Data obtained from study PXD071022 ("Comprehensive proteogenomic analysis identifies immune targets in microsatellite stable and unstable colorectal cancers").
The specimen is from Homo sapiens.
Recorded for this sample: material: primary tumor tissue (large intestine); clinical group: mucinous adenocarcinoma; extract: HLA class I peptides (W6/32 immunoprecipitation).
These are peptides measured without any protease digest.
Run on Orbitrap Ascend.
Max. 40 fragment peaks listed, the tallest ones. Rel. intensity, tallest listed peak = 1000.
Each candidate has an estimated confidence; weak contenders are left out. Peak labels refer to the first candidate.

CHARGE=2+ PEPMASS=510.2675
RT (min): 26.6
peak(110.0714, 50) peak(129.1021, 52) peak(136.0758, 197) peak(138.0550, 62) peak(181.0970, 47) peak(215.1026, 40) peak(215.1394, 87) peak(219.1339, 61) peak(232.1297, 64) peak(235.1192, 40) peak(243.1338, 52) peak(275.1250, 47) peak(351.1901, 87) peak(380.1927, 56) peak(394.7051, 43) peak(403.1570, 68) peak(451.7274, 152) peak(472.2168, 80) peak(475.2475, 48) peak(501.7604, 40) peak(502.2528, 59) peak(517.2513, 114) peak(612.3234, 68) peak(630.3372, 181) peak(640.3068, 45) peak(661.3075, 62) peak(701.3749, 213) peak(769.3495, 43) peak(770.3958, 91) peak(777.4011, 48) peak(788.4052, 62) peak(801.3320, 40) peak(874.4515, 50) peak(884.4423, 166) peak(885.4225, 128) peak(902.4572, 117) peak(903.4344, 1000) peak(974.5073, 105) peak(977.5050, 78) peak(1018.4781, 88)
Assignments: 110.0714 imm. H, 215.1026 y2-NH3, 215.1394 a2, 232.1297 y2, 243.1338 b2, 275.1250 internal HH, 351.1901 b6²⁺, 380.1927 b3, 394.7051 b7²⁺, 451.7274 b8²⁺, 517.2513 b4, 612.3234 b5-H2O, 630.3372 b5, 701.3749 b6, 770.3958 b7-H2O, 777.4011 y7, 788.4052 b7, 884.4423 b8-H2O, 885.4225 b8-NH3
Best match: IEHHLASNV (99%)
PTMs: none
Monoisotopic mass: 1018.5196 Da
Mass error: +0.8 ppm
Intensity explained: 42%
Bonds covered: 7 of 8
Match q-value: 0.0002
Source protein: Coiled-coil domain-containing protein 50 (CCDC50, Q8IVM0)
Protein's organism: Homo sapiens
Precursor neutral mass: 1018.520 Da
Order not shown by the fragments: I1-E2